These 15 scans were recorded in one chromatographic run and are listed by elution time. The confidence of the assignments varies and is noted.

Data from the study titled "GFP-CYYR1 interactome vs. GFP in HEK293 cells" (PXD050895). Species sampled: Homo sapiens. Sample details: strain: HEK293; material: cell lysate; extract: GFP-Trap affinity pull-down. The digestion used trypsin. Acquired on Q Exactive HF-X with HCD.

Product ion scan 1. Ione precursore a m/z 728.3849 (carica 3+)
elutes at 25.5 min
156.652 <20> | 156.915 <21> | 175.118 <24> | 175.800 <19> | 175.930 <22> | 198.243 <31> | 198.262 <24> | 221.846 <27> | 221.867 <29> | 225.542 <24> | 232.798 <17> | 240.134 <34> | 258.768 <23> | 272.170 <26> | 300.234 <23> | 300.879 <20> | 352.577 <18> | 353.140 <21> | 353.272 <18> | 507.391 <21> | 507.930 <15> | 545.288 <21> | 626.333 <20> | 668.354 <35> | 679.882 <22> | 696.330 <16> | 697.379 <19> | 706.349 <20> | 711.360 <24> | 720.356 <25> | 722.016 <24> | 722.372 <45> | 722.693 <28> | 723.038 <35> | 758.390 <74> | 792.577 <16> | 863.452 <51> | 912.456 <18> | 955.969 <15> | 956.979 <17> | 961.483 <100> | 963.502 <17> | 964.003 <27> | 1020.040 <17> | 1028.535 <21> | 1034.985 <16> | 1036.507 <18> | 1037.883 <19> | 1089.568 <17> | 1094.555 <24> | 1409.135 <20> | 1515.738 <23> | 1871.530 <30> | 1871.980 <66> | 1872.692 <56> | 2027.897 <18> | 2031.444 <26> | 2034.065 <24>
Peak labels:
240.134	b2-H2O
545.288	y9^2
668.354	b6
722.372	prec-H2O^3
722.693	prec-NH3^3
758.390	y13^2
863.452	y15^2
961.483	y8
963.502	y17^2
964.003	y17^2 13C
1089.568	y9
1094.555	b10
Candidate: KEAEPIPETVKPEEKETTK (90%)
Elemental formula: C95H159N23O35
Error: -1.8 ppm
Matched intensity: 31%
Stretches of unproven order: K1-E2, A3-E4, P5-I6, P7-V10, P12-K19

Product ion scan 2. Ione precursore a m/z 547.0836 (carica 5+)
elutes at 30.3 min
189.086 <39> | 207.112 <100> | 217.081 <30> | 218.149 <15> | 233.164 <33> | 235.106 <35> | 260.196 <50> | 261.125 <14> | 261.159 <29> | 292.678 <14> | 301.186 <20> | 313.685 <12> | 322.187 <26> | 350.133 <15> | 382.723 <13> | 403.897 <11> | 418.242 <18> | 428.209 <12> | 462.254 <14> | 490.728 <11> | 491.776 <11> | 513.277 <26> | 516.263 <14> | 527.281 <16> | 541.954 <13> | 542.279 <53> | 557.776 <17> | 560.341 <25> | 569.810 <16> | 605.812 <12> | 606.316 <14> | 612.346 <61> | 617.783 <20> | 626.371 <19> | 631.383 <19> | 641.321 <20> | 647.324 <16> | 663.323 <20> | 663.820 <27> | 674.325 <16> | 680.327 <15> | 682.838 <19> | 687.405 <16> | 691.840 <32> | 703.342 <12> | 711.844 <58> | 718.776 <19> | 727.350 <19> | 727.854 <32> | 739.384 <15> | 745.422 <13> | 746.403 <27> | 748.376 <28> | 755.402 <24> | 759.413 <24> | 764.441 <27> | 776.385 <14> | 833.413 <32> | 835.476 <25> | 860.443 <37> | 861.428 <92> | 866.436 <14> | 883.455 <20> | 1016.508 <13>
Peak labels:
260.196	y2
322.187	b3
462.254	y4
569.810	b10^2
617.783	y11^2
674.325	y12^2
687.405	y6
Candidate: LAHPNKPKDHVFLCEGEEPKSDLK (90%)
Elemental formula: C121H191N33O37S
Error: +0.6 ppm
Matched intensity: 10%
Stretches of unproven order: L1-H3, P4-H10, V11-F12, C14-E18, P19-K20, S21-D22, L23-K24

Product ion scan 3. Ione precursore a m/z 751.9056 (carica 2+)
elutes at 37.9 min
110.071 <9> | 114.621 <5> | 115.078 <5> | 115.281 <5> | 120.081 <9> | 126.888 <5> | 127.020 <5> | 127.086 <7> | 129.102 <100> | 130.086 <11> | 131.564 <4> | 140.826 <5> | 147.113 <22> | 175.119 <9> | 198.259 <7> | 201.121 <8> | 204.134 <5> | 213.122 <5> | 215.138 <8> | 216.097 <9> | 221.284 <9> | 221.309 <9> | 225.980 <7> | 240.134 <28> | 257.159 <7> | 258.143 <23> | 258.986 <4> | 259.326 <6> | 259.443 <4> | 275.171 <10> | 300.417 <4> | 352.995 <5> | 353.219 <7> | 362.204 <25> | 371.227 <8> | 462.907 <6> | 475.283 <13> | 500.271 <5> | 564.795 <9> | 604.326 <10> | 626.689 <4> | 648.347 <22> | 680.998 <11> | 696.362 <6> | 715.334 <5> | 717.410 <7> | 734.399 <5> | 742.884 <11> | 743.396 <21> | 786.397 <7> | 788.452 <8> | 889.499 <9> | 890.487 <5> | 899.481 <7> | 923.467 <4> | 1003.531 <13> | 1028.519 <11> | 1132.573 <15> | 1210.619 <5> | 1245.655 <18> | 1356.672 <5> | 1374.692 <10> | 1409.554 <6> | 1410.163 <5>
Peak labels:
129.102	y1-H2O
130.086	y1-NH3
147.113	y1
201.121	int LS
216.097	int NT
240.134	b2-H2O
257.159	y2-H2O
258.143	b2
275.171	y2
353.219	b3-H2O
362.204	y3
371.227	b3
475.283	y4
500.271	b4
604.326	y5
717.410	y6
742.884	prec-H2O^2
743.396	prec-NH3^2
786.397	b7
788.452	y7
889.499	y8
899.481	b8
1003.531	y9
1028.519	b9
1132.573	y10
1210.619	b11-H2O
1245.655	y11
1356.672	b12
1374.692	y12
Candidate: KELENTALELSQK (99%)
Elemental formula: C64H111N17O24
Error: -1.4 ppm
Matched intensity: 65%
Stretches of unproven order: none

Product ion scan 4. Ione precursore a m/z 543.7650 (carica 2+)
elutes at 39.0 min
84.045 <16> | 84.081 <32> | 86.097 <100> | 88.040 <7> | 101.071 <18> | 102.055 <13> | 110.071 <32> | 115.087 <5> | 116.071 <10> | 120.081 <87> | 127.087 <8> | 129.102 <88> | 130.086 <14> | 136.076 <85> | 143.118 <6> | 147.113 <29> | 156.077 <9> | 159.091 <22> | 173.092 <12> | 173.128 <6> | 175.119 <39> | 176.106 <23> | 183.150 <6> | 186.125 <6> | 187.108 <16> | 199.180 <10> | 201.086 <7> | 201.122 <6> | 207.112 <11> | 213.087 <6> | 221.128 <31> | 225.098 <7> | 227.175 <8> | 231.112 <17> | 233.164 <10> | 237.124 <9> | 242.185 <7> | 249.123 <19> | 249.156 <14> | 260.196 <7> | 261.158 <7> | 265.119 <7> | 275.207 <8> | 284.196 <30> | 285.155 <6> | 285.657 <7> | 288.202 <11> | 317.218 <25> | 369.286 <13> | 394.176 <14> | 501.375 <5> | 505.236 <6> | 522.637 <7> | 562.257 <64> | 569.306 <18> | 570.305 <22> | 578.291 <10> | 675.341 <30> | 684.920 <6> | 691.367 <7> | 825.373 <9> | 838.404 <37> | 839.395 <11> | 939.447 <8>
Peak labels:
84.045	imm Q-NH3
86.097	imm L/I
88.040	imm D
101.071	imm Q
120.081	imm F
136.076	imm Y
175.119	y1
221.128	a2
231.112	b2-H2O
237.124	int TY-CO
249.123	b2
265.119	int TY
394.176	b3-H2O
505.236	y4
562.257	y5
675.341	y6
838.404	y7
939.447	y8
Candidate: FTYLGSQDR (99%)
Elemental formula: C48H71N13O16
Error: +1.2 ppm
Matched intensity: 48%
Stretches of unproven order: S6-D8

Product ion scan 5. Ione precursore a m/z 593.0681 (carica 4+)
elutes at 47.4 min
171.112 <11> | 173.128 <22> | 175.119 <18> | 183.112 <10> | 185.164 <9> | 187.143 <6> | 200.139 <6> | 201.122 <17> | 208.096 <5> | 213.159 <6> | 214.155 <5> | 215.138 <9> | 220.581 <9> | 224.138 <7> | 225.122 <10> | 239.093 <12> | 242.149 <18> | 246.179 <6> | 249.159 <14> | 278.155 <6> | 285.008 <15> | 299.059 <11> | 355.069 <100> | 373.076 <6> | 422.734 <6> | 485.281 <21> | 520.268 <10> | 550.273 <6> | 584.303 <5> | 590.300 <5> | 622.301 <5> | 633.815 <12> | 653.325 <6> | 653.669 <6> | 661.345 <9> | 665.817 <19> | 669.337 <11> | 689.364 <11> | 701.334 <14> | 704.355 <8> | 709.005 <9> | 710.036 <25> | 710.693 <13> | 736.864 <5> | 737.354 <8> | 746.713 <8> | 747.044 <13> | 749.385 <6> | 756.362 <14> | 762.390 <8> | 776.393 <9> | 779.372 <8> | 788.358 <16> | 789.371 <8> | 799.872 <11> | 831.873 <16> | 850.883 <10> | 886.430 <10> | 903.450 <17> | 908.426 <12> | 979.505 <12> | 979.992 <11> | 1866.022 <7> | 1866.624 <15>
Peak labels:
214.155	a2
224.138	b2-H2O
225.122	b2-NH3
242.149	b2
653.325	y16^3
661.345	y5
710.036	y18^3
886.430	y7-NH3
903.450	y7
979.505	y16^2
Candidate: LQGIDLDRTVQQVNQEKQEK (60%)

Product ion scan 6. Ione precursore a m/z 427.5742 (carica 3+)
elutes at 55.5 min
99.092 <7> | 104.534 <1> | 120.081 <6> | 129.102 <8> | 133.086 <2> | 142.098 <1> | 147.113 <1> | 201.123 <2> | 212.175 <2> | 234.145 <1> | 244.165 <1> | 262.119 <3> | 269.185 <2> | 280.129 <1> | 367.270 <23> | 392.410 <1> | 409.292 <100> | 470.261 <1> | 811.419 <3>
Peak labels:
120.081	imm F
129.102	y1-H2O
147.113	y1
201.123	a2
234.145	y2
470.261	y8^2
811.419	y7
Candidate: IDLKFIDTTSK (90%)
Elemental formula: C58H97N13O19
Error: -1.2 ppm
Matched intensity: 13%
Stretches of unproven order: I1-L3, F5-T9

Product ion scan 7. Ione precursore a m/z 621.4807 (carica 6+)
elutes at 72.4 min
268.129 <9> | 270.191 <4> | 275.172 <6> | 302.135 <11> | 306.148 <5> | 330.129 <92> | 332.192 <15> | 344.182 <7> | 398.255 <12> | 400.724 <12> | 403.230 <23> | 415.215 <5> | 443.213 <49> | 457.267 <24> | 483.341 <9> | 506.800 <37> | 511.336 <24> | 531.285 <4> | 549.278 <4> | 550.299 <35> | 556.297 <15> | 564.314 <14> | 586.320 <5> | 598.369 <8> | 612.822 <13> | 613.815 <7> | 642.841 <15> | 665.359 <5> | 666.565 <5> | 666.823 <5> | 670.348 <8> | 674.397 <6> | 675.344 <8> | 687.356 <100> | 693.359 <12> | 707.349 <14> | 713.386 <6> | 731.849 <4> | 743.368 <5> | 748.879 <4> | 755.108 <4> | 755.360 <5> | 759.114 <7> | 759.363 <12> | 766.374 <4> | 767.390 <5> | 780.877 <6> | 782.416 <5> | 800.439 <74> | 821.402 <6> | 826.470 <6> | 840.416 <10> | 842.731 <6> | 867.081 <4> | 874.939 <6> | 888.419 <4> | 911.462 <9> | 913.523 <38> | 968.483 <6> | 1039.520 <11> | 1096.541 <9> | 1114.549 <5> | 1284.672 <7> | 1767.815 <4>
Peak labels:
270.191	b2
398.255	b3
483.341	a4
511.336	b4
549.278	y4
598.369	y5-CH4SO
674.397	b5
675.344	y13-CH4SO^2
707.349	y13^2
748.879	y14-CH4SO^2
780.877	y14^2
840.416	y15-H2O^2
Candidate: RLQLYQLFHYLNHWNHFGSGYRGSSLNIM(+15.99)R (60%)

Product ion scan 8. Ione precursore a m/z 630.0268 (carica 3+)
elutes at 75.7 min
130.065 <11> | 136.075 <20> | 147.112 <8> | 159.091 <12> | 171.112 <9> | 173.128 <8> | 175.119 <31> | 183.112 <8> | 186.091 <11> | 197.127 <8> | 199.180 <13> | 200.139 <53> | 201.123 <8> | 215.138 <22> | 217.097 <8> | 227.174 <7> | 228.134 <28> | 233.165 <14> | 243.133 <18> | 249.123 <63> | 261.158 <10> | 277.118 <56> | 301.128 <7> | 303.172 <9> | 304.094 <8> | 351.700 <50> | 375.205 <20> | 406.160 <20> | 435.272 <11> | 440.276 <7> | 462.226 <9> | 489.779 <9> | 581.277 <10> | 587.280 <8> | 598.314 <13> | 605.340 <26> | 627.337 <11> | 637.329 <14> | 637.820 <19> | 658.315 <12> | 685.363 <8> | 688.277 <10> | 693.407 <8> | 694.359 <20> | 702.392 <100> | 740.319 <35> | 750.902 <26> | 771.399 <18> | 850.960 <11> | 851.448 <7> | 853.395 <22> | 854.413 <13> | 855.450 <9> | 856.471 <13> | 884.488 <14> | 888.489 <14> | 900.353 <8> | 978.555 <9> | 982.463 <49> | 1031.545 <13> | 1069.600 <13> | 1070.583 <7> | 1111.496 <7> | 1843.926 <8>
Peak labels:
136.075	imm Y
175.119	y1
303.172	y5^2
351.700	y6^2
605.340	y5
685.363	y6-NH3
702.392	y6
888.489	y8
1069.600	b9-H2O
1070.583	b9-NH3
Candidate: KELQQLLFSVPPGYLR (90%)
Elemental formula: C89H142N22O23
Error: -1.7 ppm
Matched intensity: 25%
Stretches of unproven order: K1-F8, S9-V10, P12-L15
Another precursor seems to contribute: NLFILAYNYK (2+, m/z 629.84): y1 147.112, b2 228.134, b3 375.205, y4 587.280, y5 658.315, y6 771.399, y7 884.488

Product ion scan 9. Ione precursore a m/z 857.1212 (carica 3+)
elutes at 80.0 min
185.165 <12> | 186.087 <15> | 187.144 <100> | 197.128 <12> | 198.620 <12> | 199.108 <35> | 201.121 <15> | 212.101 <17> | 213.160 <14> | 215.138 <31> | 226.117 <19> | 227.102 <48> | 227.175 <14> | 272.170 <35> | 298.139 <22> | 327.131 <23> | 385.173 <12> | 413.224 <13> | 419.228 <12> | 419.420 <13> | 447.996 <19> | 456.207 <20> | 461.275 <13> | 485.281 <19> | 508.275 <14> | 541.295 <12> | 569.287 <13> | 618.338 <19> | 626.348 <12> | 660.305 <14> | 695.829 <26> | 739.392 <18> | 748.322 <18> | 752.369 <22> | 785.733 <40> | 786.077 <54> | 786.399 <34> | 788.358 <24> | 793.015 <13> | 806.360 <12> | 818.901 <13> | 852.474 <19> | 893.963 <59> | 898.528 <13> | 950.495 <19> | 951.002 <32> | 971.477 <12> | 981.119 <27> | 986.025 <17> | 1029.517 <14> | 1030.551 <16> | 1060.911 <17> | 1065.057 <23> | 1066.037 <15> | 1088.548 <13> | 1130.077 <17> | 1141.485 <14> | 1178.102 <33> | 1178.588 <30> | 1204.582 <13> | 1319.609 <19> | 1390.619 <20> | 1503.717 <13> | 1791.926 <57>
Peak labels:
187.144	a2
197.128	b2-H2O
215.138	b2
298.139	int PEA
456.207	int PEASA
569.287	int PEASAL
660.305	y13^2
695.829	y14^2
752.369	y15^2
785.733	y24^3
893.963	y18^2
950.495	y19^2
951.002	y19^2 13C
986.025	y20^2
1065.057	y22^2
1178.102	y24^2
1204.582	y12
1319.609	y13
1503.717	y15
Candidate: TIPEASALGLILADSDEASGKGNLAR (90%)
Elemental formula: C109H185N31O40
Error: +0.9 ppm
Matched intensity: 37%
Stretches of unproven order: T1-I2, P3-E4, A5-S6, G9-I11, S15-R26

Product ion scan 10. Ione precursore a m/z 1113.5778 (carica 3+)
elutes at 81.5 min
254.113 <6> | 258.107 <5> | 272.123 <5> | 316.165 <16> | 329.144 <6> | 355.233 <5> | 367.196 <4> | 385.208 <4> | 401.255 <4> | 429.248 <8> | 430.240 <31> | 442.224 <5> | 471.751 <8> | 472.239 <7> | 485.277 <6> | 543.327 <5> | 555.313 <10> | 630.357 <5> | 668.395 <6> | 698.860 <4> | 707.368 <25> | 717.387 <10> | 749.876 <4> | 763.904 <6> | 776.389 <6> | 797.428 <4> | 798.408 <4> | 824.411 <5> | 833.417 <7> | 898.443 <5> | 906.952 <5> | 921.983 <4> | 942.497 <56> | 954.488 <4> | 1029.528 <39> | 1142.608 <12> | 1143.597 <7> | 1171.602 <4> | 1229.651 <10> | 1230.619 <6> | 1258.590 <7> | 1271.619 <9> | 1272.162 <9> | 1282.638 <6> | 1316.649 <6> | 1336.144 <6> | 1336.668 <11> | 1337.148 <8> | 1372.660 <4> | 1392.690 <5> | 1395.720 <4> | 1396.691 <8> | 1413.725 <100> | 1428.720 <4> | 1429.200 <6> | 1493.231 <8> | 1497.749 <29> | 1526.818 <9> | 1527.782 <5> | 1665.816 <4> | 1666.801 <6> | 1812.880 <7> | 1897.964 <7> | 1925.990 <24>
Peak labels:
254.113	int PSS-H2O
258.107	int QE
272.123	int PSS
316.165	y3-NH3
329.144	int QEA
355.233	b3
385.208	int ALEA
429.248	int PAFL
430.240	y4
471.751	y9^2
472.239	int PSSLS
543.327	y5
555.313	b5
630.357	y6
668.395	b6
698.860	b13^2
707.368	y14^2
717.387	y7
763.904	y15^2
797.428	b7
824.411	b16-H2O^2
833.417	b16^2
898.443	b17-NH3^2
906.952	b17^2
942.497	y9
954.488	b18-H2O^2
1029.528	y10
1142.608	y11
1171.602	y23^2
1229.651	y12
1282.638	b11
1336.144	y26^2
1392.690	y27^2
1395.720	y14-H2O
1396.691	b13
1413.725	y14
1497.749	b14
1526.818	y15
1665.816	b16
1812.880	b17
1925.990	b18
Candidate: LLQEALEAEERGGTPAFLPSSLSPQSSLPASR (99%)
Elemental formula: C145H236N40O50
Error: -1.1 ppm
Matched intensity: 79%
Stretches of unproven order: L1-Q3, E4-A5, A8-E9, E10-R11, P15-A16, P19-S20, P24-Q25, P29-R32

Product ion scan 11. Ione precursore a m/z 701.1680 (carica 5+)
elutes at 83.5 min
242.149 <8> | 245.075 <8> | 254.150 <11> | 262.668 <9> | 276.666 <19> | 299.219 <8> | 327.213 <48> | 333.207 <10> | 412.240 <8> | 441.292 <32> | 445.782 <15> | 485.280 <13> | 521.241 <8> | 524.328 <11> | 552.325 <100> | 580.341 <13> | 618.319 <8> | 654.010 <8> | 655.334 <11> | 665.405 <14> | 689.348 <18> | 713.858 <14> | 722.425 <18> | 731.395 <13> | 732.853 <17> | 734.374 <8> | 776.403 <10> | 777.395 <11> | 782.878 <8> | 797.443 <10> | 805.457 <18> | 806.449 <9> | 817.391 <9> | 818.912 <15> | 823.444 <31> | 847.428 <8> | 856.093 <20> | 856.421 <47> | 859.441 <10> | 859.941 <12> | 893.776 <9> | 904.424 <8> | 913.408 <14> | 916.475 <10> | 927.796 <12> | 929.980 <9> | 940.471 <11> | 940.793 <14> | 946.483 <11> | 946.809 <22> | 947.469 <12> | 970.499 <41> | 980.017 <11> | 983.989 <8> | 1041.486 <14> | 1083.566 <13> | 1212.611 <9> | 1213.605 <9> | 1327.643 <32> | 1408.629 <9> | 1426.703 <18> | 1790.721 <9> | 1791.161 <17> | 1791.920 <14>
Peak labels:
242.149	int QL
245.075	int DE
276.666	b5^2
299.219	a3
327.213	b3
333.207	b6^2
412.240	b8^2
524.328	a5
552.325	b5
580.341	y5
655.334	y11-H2O^2
665.405	b6
713.858	y12^2
722.425	b7
805.457	b8-H2O
806.449	b8-NH3
818.912	y14-NH3^2
823.444	y7
856.093	y23^3
856.421	y23^3 13C
859.441	b17-H2O^2
859.941	b17-NH3^2
893.776	y24^3
916.475	b18-NH3^2
946.483	y26^3
946.809	y26^3 13C
970.499	y8
980.017	b19-H2O^2
983.989	y17^2
1083.566	y9
1212.611	y10
1213.605	y10 13C
1327.643	y11
1426.703	y12
Candidate: RGLPQLGTLGAGNHYAEIQVVDEIFNEYAAKK (90%)
Elemental formula: C157H245N43O48
Error: -0.5 ppm
Matched intensity: 64%
Stretches of unproven order: R1-L3, P4-Q5, G10-Y15, A16-V20, N26-E27, Y28-K32

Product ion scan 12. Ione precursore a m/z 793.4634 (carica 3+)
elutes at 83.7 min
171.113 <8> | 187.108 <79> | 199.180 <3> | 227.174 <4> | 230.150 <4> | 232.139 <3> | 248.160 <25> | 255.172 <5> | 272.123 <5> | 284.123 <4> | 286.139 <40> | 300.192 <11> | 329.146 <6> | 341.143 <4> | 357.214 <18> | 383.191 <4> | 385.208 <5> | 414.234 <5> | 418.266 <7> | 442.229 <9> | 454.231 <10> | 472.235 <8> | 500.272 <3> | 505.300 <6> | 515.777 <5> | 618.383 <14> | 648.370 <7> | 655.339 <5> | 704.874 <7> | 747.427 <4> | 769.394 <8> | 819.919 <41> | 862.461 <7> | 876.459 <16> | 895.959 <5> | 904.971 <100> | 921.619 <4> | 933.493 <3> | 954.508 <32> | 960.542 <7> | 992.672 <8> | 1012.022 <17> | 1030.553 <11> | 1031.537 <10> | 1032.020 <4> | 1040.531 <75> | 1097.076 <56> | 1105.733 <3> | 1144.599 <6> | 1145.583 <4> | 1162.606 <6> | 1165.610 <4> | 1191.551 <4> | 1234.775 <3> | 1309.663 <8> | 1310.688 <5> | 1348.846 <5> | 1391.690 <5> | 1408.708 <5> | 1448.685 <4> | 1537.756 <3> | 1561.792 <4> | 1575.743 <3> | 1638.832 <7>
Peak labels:
199.180	a2
227.174	b2
515.777	y10^2
648.370	y6
747.427	y7
862.461	y8
921.619	b9
933.493	y9
992.672	b10
1030.553	y10
1105.733	b11
1144.599	y11
1234.775	b12
1348.846	b13
Candidate: LLLAARAIVAIENPADVSVISSR (90%)
Elemental formula: C105H184N30O32
Error: -0.4 ppm
Matched intensity: 9%
Stretches of unproven order: L3-V9, S18-R23
Another precursor seems to contribute: SVLGDVGITEVFSDRADLSGITK (3+, m/z 793.75): b2 187.108, y2 248.160, b3 300.192, b4 357.214, y4 418.266, b5 472.235, y5 505.300, y6 618.383, y9 960.542, y11 1162.606, y12 1309.663, y15 1638.832

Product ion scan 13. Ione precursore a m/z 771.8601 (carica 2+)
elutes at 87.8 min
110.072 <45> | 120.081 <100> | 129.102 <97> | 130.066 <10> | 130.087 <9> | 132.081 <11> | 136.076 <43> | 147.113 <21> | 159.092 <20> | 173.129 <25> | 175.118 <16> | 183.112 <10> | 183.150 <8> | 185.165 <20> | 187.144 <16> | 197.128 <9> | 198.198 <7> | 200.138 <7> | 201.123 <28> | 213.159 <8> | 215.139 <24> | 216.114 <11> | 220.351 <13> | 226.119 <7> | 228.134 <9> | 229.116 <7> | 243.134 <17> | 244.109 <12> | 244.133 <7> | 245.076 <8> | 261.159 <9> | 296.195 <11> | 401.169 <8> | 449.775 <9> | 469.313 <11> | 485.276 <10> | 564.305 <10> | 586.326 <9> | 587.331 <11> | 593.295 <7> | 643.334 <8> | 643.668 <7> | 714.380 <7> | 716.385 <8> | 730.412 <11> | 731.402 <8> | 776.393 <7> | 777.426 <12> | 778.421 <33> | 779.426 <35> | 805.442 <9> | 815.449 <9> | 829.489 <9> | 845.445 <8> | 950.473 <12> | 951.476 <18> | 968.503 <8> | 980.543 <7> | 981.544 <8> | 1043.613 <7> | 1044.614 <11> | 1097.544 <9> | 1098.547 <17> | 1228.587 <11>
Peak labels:
129.102	y1-H2O
130.087	y1-NH3
136.076	imm Y
147.113	y1
159.092	imm W
216.114	a2
244.109	b2
593.295	y5
805.442	y7
951.476	y8-NH3
968.503	y8
Candidate: GWDDTYVLSDMLK (90%)
Elemental formula: C69H103N15O23S
Error: -1.0 ppm
Matched intensity: 25%
Stretches of unproven order: G1-W2, D3-T5, V7-L8, S9-L12

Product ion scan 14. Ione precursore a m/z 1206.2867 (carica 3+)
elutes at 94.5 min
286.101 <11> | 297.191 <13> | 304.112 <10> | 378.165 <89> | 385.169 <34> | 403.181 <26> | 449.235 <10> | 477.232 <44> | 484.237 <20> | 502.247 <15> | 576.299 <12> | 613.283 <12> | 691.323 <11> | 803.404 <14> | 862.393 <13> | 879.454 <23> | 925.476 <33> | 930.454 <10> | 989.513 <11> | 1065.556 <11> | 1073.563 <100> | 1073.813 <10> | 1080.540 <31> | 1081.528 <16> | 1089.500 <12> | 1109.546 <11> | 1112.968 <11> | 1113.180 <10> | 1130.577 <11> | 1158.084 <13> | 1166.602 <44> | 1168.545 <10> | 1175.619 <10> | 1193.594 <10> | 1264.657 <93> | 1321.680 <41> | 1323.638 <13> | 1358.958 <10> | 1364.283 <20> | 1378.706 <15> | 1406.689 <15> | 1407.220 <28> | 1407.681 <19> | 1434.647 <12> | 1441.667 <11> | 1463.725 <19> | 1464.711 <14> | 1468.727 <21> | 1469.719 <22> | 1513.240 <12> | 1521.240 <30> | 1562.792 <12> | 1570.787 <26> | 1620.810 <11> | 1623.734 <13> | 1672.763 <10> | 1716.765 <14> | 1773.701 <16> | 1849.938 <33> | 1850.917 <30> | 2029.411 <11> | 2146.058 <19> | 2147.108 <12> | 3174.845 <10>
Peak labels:
297.191	int PAK
378.165	b3
449.235	a4
477.232	b4
576.299	b5
691.323	b6
803.404	y13^2
862.393	b8
879.454	y7
925.476	y15^2
989.513	y16^2
1073.563	y18^2
1080.540	y9
1089.500	b10
1158.084	y19-NH3^2
1166.602	y19^2
1168.545	b11-H2O
1175.619	y10-H2O
1264.657	y21^2
1321.680	y11
1463.725	y25^2
1468.727	y12
1469.719	y12 13C
1521.240	y26^2
1570.787	y27^2
1849.938	y15
Candidate: TEFVVDNGLNPVWPAKPFHFQISNPEFAFLR (90%)
Elemental formula: C173H246N42O44
Error: +2.2 ppm
Matched intensity: 58%
Stretches of unproven order: T1-F3, N7-G8, L9-N10, P11-V12, P14-A15, P17-F18, Q21-I22, S23-N24, P25-R31

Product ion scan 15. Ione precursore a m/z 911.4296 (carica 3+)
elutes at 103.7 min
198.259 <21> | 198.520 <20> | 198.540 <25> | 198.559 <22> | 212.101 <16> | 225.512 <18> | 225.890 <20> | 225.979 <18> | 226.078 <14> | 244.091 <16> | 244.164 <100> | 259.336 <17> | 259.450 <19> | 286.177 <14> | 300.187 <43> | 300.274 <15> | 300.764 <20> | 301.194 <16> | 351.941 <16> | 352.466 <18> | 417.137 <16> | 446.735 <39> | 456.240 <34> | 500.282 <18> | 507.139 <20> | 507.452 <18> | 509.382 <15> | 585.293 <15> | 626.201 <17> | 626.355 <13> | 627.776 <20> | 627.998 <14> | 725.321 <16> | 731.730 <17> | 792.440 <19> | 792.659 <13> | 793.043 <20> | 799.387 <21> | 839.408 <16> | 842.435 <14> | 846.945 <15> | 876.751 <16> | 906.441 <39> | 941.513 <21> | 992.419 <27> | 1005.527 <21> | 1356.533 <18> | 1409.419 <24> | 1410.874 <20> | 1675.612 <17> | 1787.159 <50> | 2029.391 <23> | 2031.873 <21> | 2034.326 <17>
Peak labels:
244.164	y2
300.187	b3
456.240	y4
500.282	b5-H2O
585.293	y5
992.419	y8
1356.533	y11
Candidate: SVLFAVASALVNCTNSYDYEEPDPK (90%)
Elemental formula: C121H182N28O42S
Error: -0.6 ppm
Matched intensity: 22%
Stretches of unproven order: S1-L3, F4-T14, N15-Y17, D18-E20, P22-D23, P24-K25